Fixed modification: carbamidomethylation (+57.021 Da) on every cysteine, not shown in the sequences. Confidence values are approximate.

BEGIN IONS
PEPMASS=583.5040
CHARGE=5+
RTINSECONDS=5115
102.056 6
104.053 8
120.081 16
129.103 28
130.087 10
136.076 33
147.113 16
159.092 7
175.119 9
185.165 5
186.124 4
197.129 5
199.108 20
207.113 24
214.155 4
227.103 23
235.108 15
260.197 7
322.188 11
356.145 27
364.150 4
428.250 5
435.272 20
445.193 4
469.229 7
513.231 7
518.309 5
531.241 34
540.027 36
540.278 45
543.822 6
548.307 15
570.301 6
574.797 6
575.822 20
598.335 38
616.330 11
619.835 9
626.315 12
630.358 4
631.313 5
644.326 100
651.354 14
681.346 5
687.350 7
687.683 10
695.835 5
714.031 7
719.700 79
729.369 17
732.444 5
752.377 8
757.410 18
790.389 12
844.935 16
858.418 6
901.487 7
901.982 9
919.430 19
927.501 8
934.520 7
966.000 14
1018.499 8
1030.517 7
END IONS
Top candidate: KADTDLLPEEIGKLEDKVECANNALK (confidence 0.99)
Modifications: only the fixed ones
Molecular formula: C124H209N33O45S
Precursor error: +1.2 ppm
Cleavages seen: 16 of 25
Protein match: Sorting nexin-7 (SNX7, Q9UNH6)
Residues: 306-331
Protein's organism: Homo sapiens
Observed mass: 2912.484 Da
Order taken from the database: K1-D5, G12-K13, D16-K17, A21-A24
Labelled peaks:
ion	m/z
y(1)+	147.113
y(2)+	260.197
y(6)+	630.358
y(7)+	790.389
y(8)+	919.430
y(9)+	1018.499
y(11)++	631.313
y(12)++	695.835
y(13)++	752.377
y(15)++	844.935
y(16)++	901.487
y(17)++	966.000
y(18)++	1030.517
y(18)+++	687.350
y(19)+++	719.700
b(5)+	531.241
b(6)+	644.326
b(7)+	757.410
y(1)-H2O+	129.103
y(1)-NH3+	130.087
y(4)-NH3+	428.250
b(5)-H2O+	513.231
b(6)-H2O+	626.315
a(6)+	616.330
int. GK	186.124
int. PE-CO	199.108
int. PE	227.103
int. PEE	356.145
int. DTDL	445.193
int. LPEE	469.229
imm. E	102.056
y(18)+++ isotope	687.683
y(16)++ isotope	901.982

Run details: The sample was obtained from Homo sapiens. The sample: material: kidney tissue; method: LC-MS/MS, Q Exactive HF. The proteins were cleaved with trypsin. Fragmentation type: HCD.